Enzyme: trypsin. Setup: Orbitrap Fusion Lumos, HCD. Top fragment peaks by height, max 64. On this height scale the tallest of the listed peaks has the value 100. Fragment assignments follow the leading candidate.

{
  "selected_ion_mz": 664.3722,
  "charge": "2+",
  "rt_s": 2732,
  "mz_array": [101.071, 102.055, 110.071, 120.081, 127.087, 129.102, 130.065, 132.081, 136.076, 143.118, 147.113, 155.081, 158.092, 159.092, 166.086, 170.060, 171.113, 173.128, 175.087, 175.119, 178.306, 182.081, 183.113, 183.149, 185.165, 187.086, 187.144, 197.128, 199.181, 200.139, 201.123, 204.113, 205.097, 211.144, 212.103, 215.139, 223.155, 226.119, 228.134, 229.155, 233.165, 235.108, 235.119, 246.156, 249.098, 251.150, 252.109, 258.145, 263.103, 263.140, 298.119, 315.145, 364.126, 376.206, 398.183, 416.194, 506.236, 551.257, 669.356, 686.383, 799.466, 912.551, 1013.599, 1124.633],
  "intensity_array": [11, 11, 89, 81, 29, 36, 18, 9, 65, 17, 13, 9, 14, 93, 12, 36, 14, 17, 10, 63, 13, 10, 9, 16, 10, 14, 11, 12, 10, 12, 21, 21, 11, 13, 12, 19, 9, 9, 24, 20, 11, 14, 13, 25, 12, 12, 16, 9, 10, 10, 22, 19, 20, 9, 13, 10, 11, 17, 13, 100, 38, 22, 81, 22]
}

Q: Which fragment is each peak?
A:
y1 +R	175.119
y2 +A	246.156
y6	686.383
y7 +I	799.466
y8 +I	912.551
y9 +T	1013.599
b2 +WQ	315.145
b3 +T	416.194
y1-NH3	158.092
y6-NH3	669.356
y10-NH3	1124.633
b2-NH3	298.119
b3-H2O	398.183
imm. Q	101.071
imm. E	102.055
imm. W	159.092

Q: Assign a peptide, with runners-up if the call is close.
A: WQTIIPITEAR
Confidence in the match: high, 99%

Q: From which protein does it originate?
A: Allantoate amidinohydrolase (O3P69_005673, A0AAW0U817), residues 152 to 162.

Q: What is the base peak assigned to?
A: m/z 686.383 is identified as y6, representing the last 6 residues (PITEAR), charge 1+.

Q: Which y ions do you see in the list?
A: y1, y2, y6, y7, y8 and y9.

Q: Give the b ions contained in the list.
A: b2 and b3.